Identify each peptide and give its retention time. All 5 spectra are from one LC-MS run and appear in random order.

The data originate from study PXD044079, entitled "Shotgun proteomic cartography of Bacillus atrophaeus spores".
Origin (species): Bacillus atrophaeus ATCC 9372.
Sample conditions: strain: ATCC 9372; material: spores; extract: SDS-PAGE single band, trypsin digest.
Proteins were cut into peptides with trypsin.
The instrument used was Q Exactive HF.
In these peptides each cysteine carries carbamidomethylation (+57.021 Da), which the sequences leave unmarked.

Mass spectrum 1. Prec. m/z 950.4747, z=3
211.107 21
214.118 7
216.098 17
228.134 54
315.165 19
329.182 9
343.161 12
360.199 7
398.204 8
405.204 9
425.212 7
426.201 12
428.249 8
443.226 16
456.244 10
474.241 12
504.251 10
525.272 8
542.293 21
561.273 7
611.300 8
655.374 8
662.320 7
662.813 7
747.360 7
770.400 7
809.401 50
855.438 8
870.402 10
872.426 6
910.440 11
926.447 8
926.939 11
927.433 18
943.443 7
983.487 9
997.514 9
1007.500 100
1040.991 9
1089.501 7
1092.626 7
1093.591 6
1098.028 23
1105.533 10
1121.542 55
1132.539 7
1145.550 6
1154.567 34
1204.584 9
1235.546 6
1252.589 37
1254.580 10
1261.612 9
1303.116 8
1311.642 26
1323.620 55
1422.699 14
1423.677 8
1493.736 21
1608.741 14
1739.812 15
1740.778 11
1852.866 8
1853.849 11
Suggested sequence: VQTNVLNDIIMDAVAMNPTPTHNGQR (0.99)
Fragment assignments:
b2-NH3: 211.107
internal NV: 214.118
internal TN: 216.098
b2: 228.134
internal TNV: 315.165
b3: 329.182
internal LND: 343.161
y3: 360.199
y7++: 405.204
b4-H2O: 425.212
b4-NH3: 426.201
internal TNVL: 428.249
b4: 443.226
internal LNDI: 456.244
y4: 474.241
y9++: 504.251
b5-NH3: 525.272
b5: 542.293
y10++: 561.273
y5: 611.300
b6: 655.374
y12++: 662.320
y14++: 747.360
y7: 809.401
y16++: 870.402
y8: 910.440
y17++: 926.939
y17++ M+1: 927.433
y18++: 983.487
b9: 997.514
y9: 1007.500
y19++: 1040.991
y20-NH3++: 1089.501
b10-H2O: 1092.626
b10-NH3: 1093.591
y20++: 1098.028
y10: 1121.542
y21-H2O++: 1145.550
y21++: 1154.567
y11-NH3: 1235.546
y11: 1252.589
y24-NH3++: 1303.116
y24++: 1311.642
y12: 1323.620
y13: 1422.699
y14: 1493.736
y15: 1608.741
y16: 1739.812
y17: 1852.866
Eluted at 115.6 min

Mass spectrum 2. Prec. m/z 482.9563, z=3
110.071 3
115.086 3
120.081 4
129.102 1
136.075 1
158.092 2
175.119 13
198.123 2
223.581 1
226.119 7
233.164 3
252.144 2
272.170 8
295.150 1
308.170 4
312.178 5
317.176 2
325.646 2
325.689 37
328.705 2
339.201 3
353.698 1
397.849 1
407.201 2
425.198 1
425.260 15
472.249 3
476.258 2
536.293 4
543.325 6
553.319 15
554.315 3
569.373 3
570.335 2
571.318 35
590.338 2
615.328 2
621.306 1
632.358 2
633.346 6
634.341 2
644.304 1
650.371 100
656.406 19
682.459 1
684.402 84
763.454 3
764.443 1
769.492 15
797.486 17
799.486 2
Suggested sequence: DRISVLIPQLHR (0.99)
Fragment assignments:
imm H: 110.071
y1-NH3: 158.092
y1: 175.119
internal PQ-CO: 198.123
internal PQ: 226.119
y2-NH3: 295.150
y2: 312.178
y5-NH3++: 317.176
y5++: 325.689
internal IPQ: 339.201
y3: 425.260
b4: 472.249
internal PQLH: 476.258
y4-NH3: 536.293
a5: 543.325
y4: 553.319
b5: 571.318
y5-NH3: 633.346
y5: 650.371
a6: 656.406
b6: 684.402
y6: 763.454
a7: 769.492
b7: 797.486
Eluted at 80.3 min

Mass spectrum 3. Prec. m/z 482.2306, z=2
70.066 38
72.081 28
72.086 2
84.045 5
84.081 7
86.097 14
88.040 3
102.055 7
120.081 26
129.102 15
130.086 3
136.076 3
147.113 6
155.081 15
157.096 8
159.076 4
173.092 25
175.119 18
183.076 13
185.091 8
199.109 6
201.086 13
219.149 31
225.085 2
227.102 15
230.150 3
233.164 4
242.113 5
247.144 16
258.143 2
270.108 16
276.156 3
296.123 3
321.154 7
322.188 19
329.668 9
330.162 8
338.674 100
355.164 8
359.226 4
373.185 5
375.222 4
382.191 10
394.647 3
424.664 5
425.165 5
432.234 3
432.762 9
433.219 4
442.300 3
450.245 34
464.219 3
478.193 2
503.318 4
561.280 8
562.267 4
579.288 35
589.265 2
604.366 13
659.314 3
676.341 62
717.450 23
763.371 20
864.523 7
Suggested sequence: EASPEQFR (0.99)
Fragment assignments:
imm P: 70.066
imm E-H2O: 84.045
a1: 102.055
imm F: 120.081
internal SP-CO: 157.096
internal AS: 159.076
a2: 173.092
y1: 175.119
b2-H2O: 183.076
internal SP: 185.091
internal PE-CO: 199.109
b2: 201.086
internal PE: 227.102
b3-H2O: 270.108
y2: 322.188
y5-H2O++: 329.668
y5-NH3++: 330.162
y5++: 338.674
internal PEQ: 355.164
y6-H2O++: 373.185
y6++: 382.191
y3-H2O: 432.234
y3-NH3: 433.219
y3: 450.245
y4-H2O: 561.280
y4: 579.288
y5-NH3: 659.314
y5: 676.341
y6: 763.371
Apparently also in the isolation window: VFITKVEK/2 at m/z 482.30, with y1 147.113, b2 247.144, y2 276.156, y3 375.222, y4 503.318, y5 604.366, y6 717.450, y7 864.523
Eluted at 35.0 min

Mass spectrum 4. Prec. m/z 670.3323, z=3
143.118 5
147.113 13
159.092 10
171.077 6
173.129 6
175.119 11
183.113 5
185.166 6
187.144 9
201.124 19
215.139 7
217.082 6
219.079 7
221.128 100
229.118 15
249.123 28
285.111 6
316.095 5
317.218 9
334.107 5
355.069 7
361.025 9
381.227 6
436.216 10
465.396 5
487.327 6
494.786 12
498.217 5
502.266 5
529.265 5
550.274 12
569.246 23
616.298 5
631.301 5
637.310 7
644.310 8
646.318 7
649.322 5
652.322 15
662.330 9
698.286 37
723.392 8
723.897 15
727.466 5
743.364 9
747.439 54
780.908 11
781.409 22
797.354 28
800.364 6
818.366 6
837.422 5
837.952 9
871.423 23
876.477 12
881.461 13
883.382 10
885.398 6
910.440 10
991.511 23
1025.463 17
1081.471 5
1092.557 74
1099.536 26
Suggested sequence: LTGRDAEQIDIVEAYCR (0.99)
Fragment assignments:
y1: 175.119
a2: 187.144
b2: 215.139
b8++: 436.216
y3: 498.217
b10++: 550.274
y4: 569.246
y5: 698.286
b7: 743.364
y6: 797.354
b8: 871.423
y7: 910.440
y8: 1025.463
b10: 1099.536
Apparently also in the isolation window: TFTDEPYGIAVK/2 at m/z 670.84, with y1 147.113, b2 249.123, y3 317.218, y7 747.439, y8 876.477, y9 991.511, y10 1092.557
Eluted at 81.1 min

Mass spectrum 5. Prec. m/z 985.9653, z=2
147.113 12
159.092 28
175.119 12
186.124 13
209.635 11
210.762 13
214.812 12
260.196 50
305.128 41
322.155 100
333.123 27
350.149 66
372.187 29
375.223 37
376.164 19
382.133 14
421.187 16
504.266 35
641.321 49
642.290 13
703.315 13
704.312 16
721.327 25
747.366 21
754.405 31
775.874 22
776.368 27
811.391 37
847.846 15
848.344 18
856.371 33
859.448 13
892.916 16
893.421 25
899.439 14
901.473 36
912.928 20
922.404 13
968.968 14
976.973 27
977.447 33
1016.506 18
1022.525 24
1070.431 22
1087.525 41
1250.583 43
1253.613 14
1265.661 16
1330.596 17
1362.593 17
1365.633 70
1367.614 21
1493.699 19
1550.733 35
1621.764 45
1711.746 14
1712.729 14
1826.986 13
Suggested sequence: WYAGKDYADFLHEDLK (0.99)
Fragment assignments:
y1: 147.113
imm W: 159.092
internal GK: 186.124
y2: 260.196
a2: 322.155
b2: 350.149
internal AGKD: 372.187
y3: 375.223
internal HED: 382.133
b3: 421.187
y4: 504.266
y5: 641.321
b6-H2O: 703.315
b6-NH3: 704.312
b6: 721.327
y12++: 747.366
y6: 754.405
y13++: 775.874
y14++: 811.391
b14-NH3++: 847.846
b14-NH3++ M+1: 848.344
b14++: 856.371
y15++: 892.916
y15++ M+1: 893.421
y7: 901.473
b15++: 912.928
parent-H2O++: 976.973
parent-NH3++: 977.447
y8: 1016.506
y9: 1087.525
y10: 1250.583
b11: 1330.596
y11: 1365.633
y12: 1493.699
y13: 1550.733
y14: 1621.764
b14: 1711.746
Eluted at 92.0 min